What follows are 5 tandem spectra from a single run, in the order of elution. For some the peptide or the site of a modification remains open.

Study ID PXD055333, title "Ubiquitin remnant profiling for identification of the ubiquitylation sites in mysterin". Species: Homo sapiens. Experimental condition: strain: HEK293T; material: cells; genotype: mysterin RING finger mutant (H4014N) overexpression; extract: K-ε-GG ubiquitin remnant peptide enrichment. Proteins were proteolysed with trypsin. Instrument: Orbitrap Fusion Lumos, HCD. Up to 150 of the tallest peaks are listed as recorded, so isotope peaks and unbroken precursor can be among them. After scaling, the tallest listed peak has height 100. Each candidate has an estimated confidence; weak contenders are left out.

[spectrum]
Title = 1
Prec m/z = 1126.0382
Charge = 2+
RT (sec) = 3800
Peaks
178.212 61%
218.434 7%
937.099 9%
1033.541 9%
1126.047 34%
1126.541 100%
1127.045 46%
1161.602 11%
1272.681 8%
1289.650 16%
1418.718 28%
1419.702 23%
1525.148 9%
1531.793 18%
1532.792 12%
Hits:
1. TSEESWIEQQMLEDKK(gg)R, 0.45
2. TSEESWIEQQMLEDK(gg)KR, 0.45
The site of the modification is ambiguous.
Protein match: OTU domain-containing protein 5 (OTUD5, Q96G74) | Taxon: Homo sapiens
Explained peaks for the leading candidate: 1033.54 = y7; 1161.60 = y8; 1289.65 = y9; 1418.72 = y10; 1531.79 = y11; 1532.79 = y11 iso1

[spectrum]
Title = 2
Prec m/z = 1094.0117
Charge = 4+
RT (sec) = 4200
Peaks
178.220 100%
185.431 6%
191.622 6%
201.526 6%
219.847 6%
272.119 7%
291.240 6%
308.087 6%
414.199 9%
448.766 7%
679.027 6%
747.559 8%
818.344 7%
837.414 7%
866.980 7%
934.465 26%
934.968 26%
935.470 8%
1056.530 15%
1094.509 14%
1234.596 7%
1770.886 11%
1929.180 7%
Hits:
1. AAEAAASAYYNPGNPHNVYMPTSQPPPPPYYPPEDKK(gg)TQ, 0.30
2. AAEAAASAYYNPGNPHNVYMPTSQPPPPPYYPPEDK(gg)KTQ, 0.30
The site of the modification is ambiguous.
Explained peaks for the leading candidate: 414.20 = b5; 837.41 = y13 2+; 934.47 = y15 2+; 934.97 = y15 2+ iso1; 935.47 = y15 2+ iso2; 1056.53 = y8; 1770.89 = y14

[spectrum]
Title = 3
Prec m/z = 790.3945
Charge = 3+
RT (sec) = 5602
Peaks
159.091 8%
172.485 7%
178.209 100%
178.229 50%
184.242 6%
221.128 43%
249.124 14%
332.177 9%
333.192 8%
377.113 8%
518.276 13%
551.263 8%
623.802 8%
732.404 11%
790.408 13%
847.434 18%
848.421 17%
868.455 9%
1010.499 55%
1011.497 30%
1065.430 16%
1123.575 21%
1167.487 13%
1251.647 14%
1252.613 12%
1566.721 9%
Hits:
1. TFGK(gg)QQWQQLYDTLNAWK, 0.90
Chemical formula: C109H157N29O31 | Calculated monoisotopic mass: 2368.1600 Da | Backbone bonds with an ion: 8 of 17 | Protein match: Eukaryotic translation initiation factor 3 subunit M (EIF3M, Q7L2H7) | Taxon: Homo sapiens
Explained peaks: 159.09 = imm(W); 221.13 = a2; 249.12 = b2; 333.19 = y2; 518.28 = y4; 551.26 = b8-NH3 2+; 623.80 = b9 2+; 732.40 = y6; 847.43 = y7; 1010.50 = y8; 1011.50 = y8 iso1; 1123.58 = y9; 1251.65 = y10

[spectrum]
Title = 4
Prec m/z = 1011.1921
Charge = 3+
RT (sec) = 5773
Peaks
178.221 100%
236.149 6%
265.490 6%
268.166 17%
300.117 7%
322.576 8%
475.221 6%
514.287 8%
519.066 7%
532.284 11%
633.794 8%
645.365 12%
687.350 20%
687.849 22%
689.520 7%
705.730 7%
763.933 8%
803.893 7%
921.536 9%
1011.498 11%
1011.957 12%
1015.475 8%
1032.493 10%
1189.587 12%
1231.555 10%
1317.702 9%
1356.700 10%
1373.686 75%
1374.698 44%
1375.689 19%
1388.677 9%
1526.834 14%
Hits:
1. ATILDLSC(cam)NK(gg)LTTLPSDFC(cam)GLTHLVK, 0.60
Explained peaks: 268.17 = b3-H2O; 300.12 = internal-PSD; 514.29 = b5; 687.35 = y12 2+; 687.85 = y12 2+ iso1; 1189.59 = y10; 1373.69 = y12; 1374.70 = y12 iso1; 1375.69 = y12 iso2

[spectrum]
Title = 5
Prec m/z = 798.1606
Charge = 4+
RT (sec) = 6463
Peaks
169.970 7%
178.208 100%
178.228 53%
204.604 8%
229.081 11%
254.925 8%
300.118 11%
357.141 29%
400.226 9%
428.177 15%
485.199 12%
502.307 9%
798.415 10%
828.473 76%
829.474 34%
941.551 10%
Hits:
1. (ac)-GEAGAGAGASGGPEASPEAEVVK(gg)LLPFLAPGAR, 0.90
Chemical formula: C139H221N39O47 | Calculated monoisotopic mass: 3188.6102 Da | Backbone bonds with an ion: 8 of 32 | Protein match: Protein HGH1 homolog (HGH1, Q9BTY7) | Taxon: Homo sapiens
Explained peaks: 229.08 = b2; 300.12 = b3; 357.14 = b4; 400.23 = y4; 428.18 = b5; 485.20 = b6; 828.47 = y8; 829.47 = y8 iso1; 941.55 = y9